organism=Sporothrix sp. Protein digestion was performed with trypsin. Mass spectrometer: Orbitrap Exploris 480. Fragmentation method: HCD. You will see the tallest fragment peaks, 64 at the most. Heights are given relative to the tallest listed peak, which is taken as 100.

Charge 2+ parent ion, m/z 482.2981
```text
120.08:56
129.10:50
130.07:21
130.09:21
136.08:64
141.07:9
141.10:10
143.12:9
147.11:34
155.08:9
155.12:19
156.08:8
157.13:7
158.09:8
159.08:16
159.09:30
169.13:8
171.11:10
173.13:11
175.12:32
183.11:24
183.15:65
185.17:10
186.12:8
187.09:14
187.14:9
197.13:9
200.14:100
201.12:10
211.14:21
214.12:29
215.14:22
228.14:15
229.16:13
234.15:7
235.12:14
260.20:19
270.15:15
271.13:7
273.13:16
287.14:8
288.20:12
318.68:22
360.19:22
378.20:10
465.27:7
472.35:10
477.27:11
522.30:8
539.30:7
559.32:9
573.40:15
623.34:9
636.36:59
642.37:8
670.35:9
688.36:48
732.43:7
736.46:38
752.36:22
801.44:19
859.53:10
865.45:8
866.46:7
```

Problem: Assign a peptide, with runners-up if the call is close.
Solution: NLYTLVLK
Reliability: 98%
Next best: -

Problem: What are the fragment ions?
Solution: a(2) (200.14), imm(Y) (136.08), y(1)-H2O (129.10), y(6) (736.46), y(1) (147.11), int(LYT-H2O) (360.19), y(1)-NH3 (130.09), y(2) (260.20), y(5) (573.40), b(2) (228.14), int(YTLV) (477.27), y(4) (472.35), int(LYT) (378.20)

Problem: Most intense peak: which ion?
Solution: Peak at m/z 200.14, assigned a(2): the first 2 residues (NL), charge 1+, minus CO.

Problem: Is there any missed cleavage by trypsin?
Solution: Missed cleavages: none.

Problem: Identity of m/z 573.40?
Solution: It is y(5) at m/z 573.40: the last 5 residues (TLVLK), charge 1+.

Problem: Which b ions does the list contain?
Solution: b2.